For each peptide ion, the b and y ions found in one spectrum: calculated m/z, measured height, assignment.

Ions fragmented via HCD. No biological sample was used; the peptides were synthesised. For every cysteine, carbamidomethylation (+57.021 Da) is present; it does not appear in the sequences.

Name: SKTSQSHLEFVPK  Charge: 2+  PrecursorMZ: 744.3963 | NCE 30
147.113 16 y1
216.134 9 b2
244.166 100 y2
499.749 5 b9++
573.283 16 b10++
622.817 7 b11++
636.833 15 y11++
756.363 5 b7
869.448 8 b8
998.490 8 b9
1084.579 6 y9
1145.559 12 b10
1171.611 8 y10
1244.627 52 b11
1272.658 8 y11

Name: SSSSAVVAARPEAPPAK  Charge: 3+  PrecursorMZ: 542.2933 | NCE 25
147.113 5 y1
175.071 36 b2
218.150 1 y2
262.103 2 b3
315.203 1 y3
349.135 2 b4
355.198 1 y7++
412.255 6 y4
420.173 5 b5
433.248 2 y8++
458.746 3 b10++
468.767 7 y9++
483.293 4 y5
504.285 27 y10++
507.272 3 b11++
519.241 4 b6
553.819 70 y11++
603.354 68 y12++
618.309 2 b7
638.872 42 y13++
682.388 49 y14++
689.346 2 b8
709.388 3 y7
725.904 100 y15++
769.420 6 y16++

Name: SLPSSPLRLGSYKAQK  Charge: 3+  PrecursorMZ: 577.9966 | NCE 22
147.113 1 y1
201.123 25 b2
275.171 1 y2
298.176 1 b3
346.208 1 y3
385.208 1 b4
472.240 1 b5
525.806 1 y9++
630.875 5 y11++
674.391 4 y12++
693.891 1 b13++
717.907 6 y13++
766.433 100 y14++
793.438 1 b15++

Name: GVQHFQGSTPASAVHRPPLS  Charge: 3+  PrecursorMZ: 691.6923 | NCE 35
110.071 89 imm. H
157.097 13 b2
316.187 8 y3
353.703 22 y6++
403.238 6 y7++
413.239 60 y4
422.215 22 b4
482.272 11 y9++
520.251 7 b10++
566.317 22 y11++
569.341 35 y5
697.342 19 b6
706.399 100 y6
754.363 16 b7
805.468 46 y7
841.395 10 b8
876.505 28 y8
942.443 27 b9
963.537 57 y9
1034.574 28 y10
1131.627 43 y11
1232.675 6 y12

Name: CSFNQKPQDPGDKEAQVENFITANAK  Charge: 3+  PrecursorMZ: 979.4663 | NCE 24
147.113 2 y1
332.193 3 y3
403.230 3 y4
504.278 4 y5
509.181 2 b4
637.240 5 b5
765.335 5 b6
781.912 4 y14++
816.360 7 b14++
851.878 6 b15++
878.473 5 y8
915.907 5 b16++
916.463 100 y17++
965.442 5 b17++
1007.516 7 y9
1029.963 3 b18++
1086.532 24 y20++
1105.473 44 b9
1150.579 4 y21++
1217.061 3 b21++
1234.643 3 y11
1305.680 5 y12
1374.574 3 b12

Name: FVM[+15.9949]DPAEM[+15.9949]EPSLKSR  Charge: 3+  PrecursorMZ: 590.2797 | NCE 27
175.119 1 y1
247.144 19 b2
262.151 3 y2
344.211 10 y6++
390.246 2 y3
394.180 9 b3
482.250 4 y8++
503.330 1 y4
509.206 7 b4
546.771 5 y9++
582.290 4 y10++
630.816 100 y11++
677.296 2 b6
687.415 21 y6
688.330 36 y12++
754.344 1 b13++
761.847 87 y13++
806.339 3 b7
811.382 7 y14++
816.457 5 y7
953.374 1 b8
963.493 4 y8
1082.417 1 b9
1092.535 3 y9
1163.573 1 y10
1260.625 1 y11

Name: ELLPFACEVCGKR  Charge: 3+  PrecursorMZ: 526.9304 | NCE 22
175.119 1 y1
243.134 11 b2
260.637 1 y4++
303.214 1 y2
310.171 1 y5++
356.218 3 b3
360.235 1 y3
374.692 1 y6++
454.707 2 y7++
490.226 5 y8++
520.266 1 y4
563.760 6 y9++
600.339 1 b5
612.287 100 y10++
619.334 1 y5
668.829 14 y11++
671.376 1 b6
725.371 1 y12++
748.377 1 y6
908.408 1 y7
979.445 1 y8
1126.513 1 y9

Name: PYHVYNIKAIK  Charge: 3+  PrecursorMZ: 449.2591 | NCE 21
147.113 14 y1
261.123 16 b2
330.661 6 b5++
331.234 6 y3
343.732 3 y6++
387.682 10 b6++
398.182 11 b3
425.263 13 y7++
459.329 8 y4
474.797 19 y8++
497.251 10 b4
508.272 6 b8++
543.327 100 y9++
600.332 11 b10++
624.859 37 y10++
686.456 7 y6
774.357 5 b6
849.519 7 y7
887.441 4 b7
948.588 3 y8

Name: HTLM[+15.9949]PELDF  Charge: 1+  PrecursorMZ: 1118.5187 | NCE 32
239.114 26 b2
352.198 20 b3
394.197 2 y3
499.233 100 b4
620.293 63 y5
725.329 15 b6
767.328 15 y6
838.413 21 b7
880.412 3 y7
953.440 30 b8
981.460 2 y8

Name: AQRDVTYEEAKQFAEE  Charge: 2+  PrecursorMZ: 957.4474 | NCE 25
148.060 2 y1
200.103 3 b2
277.103 10 y2
356.204 8 b3
471.231 15 b4
495.209 19 y4
546.751 4 b9++
570.299 25 b5
582.270 2 b10++
623.267 32 y5
646.318 9 b11++
671.347 21 b6
710.347 69 b12++
751.362 25 y6
783.881 81 b13++
819.400 71 b14++
822.399 23 y7
834.410 30 b7
857.900 5 y14++
883.921 100 b15++
921.929 4 y15++
951.442 14 y8
963.453 40 b8
1080.484 7 y9
1092.496 42 b9
1163.533 54 b10
1243.548 5 y10
1291.628 52 b11
1344.595 4 y11
1419.686 12 b12
1443.664 3 y12

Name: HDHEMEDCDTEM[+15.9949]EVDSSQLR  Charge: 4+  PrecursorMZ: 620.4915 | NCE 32
175.119 12 y1
253.093 4 b2
260.101 4 b4++
288.203 3 y2
390.142 9 b6++
390.152 9 b3
416.262 4 y3
447.656 4 b7++
503.294 8 y4
519.195 5 b4
527.671 3 b8++
585.185 21 b9++
590.326 35 y5
635.709 11 b10++
650.235 4 b5
700.230 22 b11++
705.353 100 y6
773.748 16 b12++
779.278 5 b6
804.421 23 y7
838.269 11 b13++
894.305 10 b7
933.464 16 y8
1169.362 3 b9